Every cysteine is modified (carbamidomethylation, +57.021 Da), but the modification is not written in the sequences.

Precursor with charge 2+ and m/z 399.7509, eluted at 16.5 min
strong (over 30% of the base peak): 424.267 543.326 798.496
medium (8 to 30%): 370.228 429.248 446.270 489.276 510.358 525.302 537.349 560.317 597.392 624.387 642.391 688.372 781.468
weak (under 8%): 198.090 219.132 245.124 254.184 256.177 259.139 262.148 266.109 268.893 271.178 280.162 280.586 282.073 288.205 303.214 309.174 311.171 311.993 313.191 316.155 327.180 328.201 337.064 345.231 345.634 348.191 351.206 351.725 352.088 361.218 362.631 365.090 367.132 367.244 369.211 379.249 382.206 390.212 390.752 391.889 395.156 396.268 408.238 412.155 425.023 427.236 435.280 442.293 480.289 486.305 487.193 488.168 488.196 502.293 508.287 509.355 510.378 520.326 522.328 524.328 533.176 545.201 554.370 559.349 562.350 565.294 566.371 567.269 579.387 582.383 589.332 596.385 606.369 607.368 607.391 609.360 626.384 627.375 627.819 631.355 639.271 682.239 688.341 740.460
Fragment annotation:
- 245.124: y2-NH3+
- 256.177: b2+
- 262.148: y2+
- 313.191: y6-NH3++
- 369.211: PALS internal
- 390.752: p-H2O++
- 396.268: a4+
- 424.267: b4+
- 429.248: y4-NH3+
- 446.270: y4+
- 509.355: a5+
- 520.326: b5-NH3+
- 537.349: b5+
- 543.326: y5+
- 596.385: a6+
- 606.369: b6-H2O+
- 607.368: b6-NH3+
- 624.387: b6+
- 642.391: y6+
- 798.496: p+
Candidate: RVPALSR (high, 99%)
PTMs: none; Formula: C34H63N13O9; Theoretical neutral mass: 797.4872 Da; Precursor mass error: +0.1 ppm; Protein match: site-specific DNA-methyltransferase (adenine-specific) (CCNA_00869, A0A0H3C6H9); Location: 778-784; Protein's organism: Caulobacter vibrioides; Neutral mass: 797.487 Da; Order taken from the database: none

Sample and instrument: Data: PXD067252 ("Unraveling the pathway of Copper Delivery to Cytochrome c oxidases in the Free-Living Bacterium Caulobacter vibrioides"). Species of origin: Caulobacter vibrioides NA1000. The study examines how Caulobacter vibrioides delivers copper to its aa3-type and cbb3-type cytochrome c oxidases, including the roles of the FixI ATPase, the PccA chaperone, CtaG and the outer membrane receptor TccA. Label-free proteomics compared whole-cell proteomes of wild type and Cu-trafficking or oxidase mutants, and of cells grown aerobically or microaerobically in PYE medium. Experimental condition: strain: NA1000; material: whole cells. The protease used was trypsin. Tandem mass spectra were obtained on timsTOF Pro.